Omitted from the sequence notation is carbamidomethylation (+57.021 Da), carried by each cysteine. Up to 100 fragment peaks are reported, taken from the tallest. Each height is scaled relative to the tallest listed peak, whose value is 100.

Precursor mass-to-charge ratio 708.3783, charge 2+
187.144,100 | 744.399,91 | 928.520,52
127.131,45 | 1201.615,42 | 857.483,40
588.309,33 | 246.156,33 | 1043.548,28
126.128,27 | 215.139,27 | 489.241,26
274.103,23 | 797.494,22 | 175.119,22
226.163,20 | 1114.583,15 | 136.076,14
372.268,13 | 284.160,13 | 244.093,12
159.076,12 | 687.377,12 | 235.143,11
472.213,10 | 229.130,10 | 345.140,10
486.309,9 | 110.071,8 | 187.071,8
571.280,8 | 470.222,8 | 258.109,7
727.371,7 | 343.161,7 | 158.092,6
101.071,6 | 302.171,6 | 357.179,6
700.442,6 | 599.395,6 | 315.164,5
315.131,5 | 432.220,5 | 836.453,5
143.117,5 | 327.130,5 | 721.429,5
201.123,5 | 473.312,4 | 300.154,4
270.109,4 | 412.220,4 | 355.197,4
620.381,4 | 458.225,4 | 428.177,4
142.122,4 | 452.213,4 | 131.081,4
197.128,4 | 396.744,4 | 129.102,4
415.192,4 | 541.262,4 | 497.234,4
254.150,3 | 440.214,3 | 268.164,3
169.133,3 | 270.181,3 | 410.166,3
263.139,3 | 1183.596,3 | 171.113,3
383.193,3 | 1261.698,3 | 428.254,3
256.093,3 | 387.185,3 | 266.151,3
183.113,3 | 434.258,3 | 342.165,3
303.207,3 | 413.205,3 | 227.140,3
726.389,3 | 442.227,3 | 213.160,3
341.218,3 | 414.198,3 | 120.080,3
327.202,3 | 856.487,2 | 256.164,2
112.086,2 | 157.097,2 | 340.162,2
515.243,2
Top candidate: TLSADALGVVGGEAR
Reliability: very high
Also possible: none
Mods: none
Calculated monoisotopic mass: 1414.7416 Da
Error: +0.3 ppm
Explained intensity: 71%
Cleavages seen: 12 of 14
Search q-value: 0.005
From protein: Amidohydrolase family protein (KCV87_20860, A0AA45L359)
Residues: 190-204
Organism: Actinosynnema pretiosum
Observed mass: 1414.742 Da
Peptide ends: one end was not made by the enzyme
Order not shown by the fragments: T1-L2, G12-E13
Fragment matches:
- 112.086: imm R-NH3
- 129.102: int(GV-CO)
- 131.081: int(SA-CO)
- 143.117: int(LG-CO)
- 157.097: int(GV)
- 158.092: y1-NH3
- 159.076: int(SA)
- 171.113: int(LG)
- 175.119: y1
- 183.113: int(LS-H2O)
- 187.071: int(AD)
- 187.144: a2
- 197.128: b2-H2O
- 201.123: int(LS)
- 215.139: b2
- 229.130: y2-NH3
- 244.093: int(GGE)
- 246.156: y2
- 256.093: int(SAD-H2O)
- 256.164: int(GVV)
- 258.109: int(ADA)
- 270.181: int(LGV)
- 274.103: int(SAD)
- 284.160: b3-H2O
- 300.154: int(DAL)
- 302.171: b3
- 315.131: int(GGEA)
- 341.218: int(ALGV)
- 343.161: int(VGGE)
- 345.140: int(SADA)
- 355.197: b4-H2O
- 357.179: int(DALG)
- 387.185: int(LSAD)
- 415.192: y4-NH3
- 432.220: y4
- 470.222: b5-H2O
- 472.213: y5-NH3
- 489.241: y5
- 541.262: b6-H2O
- 571.280: y6-NH3
- 588.309: y6
- 687.377: y7
- 726.389: y8-H2O
- 727.371: y8-NH3
- 744.399: y8
- 857.483: y9
- 928.520: y10
- 1043.548: y11
- 1114.583: y12
- 1183.596: y13-H2O
- 1201.615: y13

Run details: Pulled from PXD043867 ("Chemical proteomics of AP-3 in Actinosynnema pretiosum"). This one is from Actinosynnema pretiosum. Sample conditions: strain: ATCC 31280; material: mycelium cell lysate; genotype: wild type; extract: photoaffinity probe pull-down, streptavidin enrichment; tmt mix: dead-YNE control probe (126) and QG-YNE AP-3 probe (127). Digestion: trypsin. Peptides were fragmented with HCD and the spectra were recorded on Orbitrap Fusion Lumos.